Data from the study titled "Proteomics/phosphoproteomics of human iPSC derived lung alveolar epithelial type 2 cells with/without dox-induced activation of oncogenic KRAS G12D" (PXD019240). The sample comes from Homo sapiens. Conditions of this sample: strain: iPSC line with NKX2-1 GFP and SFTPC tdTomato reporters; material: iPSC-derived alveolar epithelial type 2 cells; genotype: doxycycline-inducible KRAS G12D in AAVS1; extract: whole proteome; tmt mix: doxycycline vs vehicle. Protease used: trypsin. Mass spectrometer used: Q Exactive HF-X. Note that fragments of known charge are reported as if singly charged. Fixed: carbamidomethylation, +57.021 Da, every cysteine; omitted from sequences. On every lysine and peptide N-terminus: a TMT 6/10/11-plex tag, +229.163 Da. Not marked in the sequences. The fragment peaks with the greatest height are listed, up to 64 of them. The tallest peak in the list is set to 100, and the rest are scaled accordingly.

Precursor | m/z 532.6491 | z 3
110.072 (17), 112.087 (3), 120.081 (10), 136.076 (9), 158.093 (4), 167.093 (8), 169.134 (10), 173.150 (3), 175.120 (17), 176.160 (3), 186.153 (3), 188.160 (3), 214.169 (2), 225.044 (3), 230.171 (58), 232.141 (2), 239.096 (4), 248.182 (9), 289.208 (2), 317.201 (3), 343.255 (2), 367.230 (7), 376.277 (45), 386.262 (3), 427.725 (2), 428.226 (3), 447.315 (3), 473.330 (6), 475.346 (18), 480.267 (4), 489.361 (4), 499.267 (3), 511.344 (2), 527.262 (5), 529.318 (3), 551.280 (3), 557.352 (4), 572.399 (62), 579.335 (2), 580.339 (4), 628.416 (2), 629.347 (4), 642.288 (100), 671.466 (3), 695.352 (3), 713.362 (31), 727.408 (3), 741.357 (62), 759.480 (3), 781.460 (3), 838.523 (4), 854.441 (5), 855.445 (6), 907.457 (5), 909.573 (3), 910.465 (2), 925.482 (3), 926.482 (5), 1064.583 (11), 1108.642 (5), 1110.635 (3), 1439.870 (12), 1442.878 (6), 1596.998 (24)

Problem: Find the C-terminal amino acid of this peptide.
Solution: Residue: lysine (K).

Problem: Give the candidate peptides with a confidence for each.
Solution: HCDVLAVPVK [99%]

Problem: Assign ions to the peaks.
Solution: y1 = 376.277, y2 = 475.346, y3 = 572.399, y4 = 671.466, b1 = 367.230, b2 = 527.262, b3 = 642.288, b4 = 741.357, b5 = 854.441, b5^2 = 427.725, b6 = 925.482, a2 = 499.267, a4 = 713.362, imm. H = 110.072, tag ion = 230.171

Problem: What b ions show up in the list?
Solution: b1, b2, b3, b4, b5 and b6.